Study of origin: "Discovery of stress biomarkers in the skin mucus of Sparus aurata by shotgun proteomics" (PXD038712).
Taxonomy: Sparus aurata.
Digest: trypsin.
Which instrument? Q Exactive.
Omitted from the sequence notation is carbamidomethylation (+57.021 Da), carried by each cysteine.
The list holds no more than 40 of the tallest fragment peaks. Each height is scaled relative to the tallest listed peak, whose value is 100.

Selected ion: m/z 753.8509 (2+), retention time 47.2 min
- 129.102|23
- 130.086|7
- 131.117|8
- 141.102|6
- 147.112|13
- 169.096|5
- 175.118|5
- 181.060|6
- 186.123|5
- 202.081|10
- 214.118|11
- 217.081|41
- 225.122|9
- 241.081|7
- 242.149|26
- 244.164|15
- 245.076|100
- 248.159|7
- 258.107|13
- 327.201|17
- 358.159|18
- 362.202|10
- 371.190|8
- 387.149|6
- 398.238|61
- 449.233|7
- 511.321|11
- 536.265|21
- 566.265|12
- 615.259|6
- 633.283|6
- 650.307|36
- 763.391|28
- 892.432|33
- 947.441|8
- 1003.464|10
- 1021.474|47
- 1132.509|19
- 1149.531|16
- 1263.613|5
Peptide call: DELQEEINSSNTK
Certainty: 99%
Modifications: none
Formula: C60H99N17O28
Error: +1.8 ppm
Species: Sparus aurata
Precursor neutral mass: 1505.687 Da
Order taken from the database: D1-E2
Fragment ions:
- 129.102|23 y1-H2O
- 130.086|7 y1-NH3
- 131.117|8 ?
- 141.102|6 ?
- 147.112|13 y1
- 169.096|5 ?
- 175.118|5 ?
- 181.060|6 ?
- 186.123|5 ?
- 202.081|10 int NS
- 214.118|11 ?
- 217.081|41 a2
- 225.122|9 ?
- 241.081|7 ?
- 242.149|26 int LQ
- 244.164|15 ?
- 245.076|100 b2
- 248.159|7 y2
- 258.107|13 int QE
- 327.201|17 ?
- 358.159|18 b3
- 362.202|10 y3
- 371.190|8 int ELQ
- 387.149|6 int QEE
- 398.238|61 ?
- 449.233|7 y4
- 511.321|11 ?
- 536.265|21 y5
- 566.265|12 y10-H2O^2
- 615.259|6 b5
- 633.283|6 y6-NH3
- 650.307|36 y6
- 763.391|28 y7
- 892.432|33 y8
- 947.441|8 ?
- 1003.464|10 y9-H2O
- 1021.474|47 y9
- 1132.509|19 y10-NH3
- 1149.531|16 y10
- 1263.613|5 ?